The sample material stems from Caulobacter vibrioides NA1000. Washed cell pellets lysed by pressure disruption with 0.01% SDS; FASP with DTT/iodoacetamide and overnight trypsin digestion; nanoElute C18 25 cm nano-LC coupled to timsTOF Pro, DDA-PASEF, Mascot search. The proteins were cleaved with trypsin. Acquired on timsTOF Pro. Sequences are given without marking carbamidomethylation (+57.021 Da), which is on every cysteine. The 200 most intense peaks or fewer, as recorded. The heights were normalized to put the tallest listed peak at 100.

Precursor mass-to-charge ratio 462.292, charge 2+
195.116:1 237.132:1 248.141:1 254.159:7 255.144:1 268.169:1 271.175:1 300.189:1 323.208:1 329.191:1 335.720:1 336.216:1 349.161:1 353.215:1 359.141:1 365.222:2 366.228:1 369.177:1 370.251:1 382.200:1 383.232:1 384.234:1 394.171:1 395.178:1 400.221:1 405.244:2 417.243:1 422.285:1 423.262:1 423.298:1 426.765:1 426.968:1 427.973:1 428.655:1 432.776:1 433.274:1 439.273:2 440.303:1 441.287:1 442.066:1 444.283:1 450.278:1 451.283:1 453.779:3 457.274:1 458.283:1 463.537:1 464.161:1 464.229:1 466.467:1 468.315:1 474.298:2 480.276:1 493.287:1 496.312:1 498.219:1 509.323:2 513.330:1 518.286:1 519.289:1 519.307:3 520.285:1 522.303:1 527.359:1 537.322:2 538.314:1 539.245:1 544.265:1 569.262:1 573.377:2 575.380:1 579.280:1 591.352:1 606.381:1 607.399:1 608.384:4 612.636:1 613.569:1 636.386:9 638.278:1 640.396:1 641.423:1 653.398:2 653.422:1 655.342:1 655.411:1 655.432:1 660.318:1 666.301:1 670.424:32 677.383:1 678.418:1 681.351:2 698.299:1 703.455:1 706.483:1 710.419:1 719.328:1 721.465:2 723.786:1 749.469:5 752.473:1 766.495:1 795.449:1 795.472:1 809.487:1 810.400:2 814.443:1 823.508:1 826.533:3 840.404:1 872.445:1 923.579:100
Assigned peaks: 474.298 = y4; 573.377 = y5 +V; 670.424 = y6 +P; 335.720 = y6^2; 826.533 = y7 +R; 254.159 = b2 +PR; 450.278 = b4 +PV; 537.322 = b5 +S; 636.386 = b6 +V; 749.469 = b7 +L; 271.175 = y2-NH3; 370.251 = y3-NH3; 457.274 = y4-NH3; 653.398 = y6-NH3; 809.487 = y7-NH3; 237.132 = b2-NH3; 519.307 = b5-H2O; 520.285 = b5-NH3; 509.323 = a5; 453.779 = p-NH3^2; 923.579 = p; 383.232 = int PVSV; 496.312 = int PVSVL
Rank 1: PRPVSVLR
P(correct): 99%
Cleavages seen: 7 of 7
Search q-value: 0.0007
Source protein: DUF885 domain-containing protein (CCNA_03382, A0A0H3CCY9)
Protein positions: 70-77
Neutral mass: 922.569 Da
Cleavage: one end was not made by the enzyme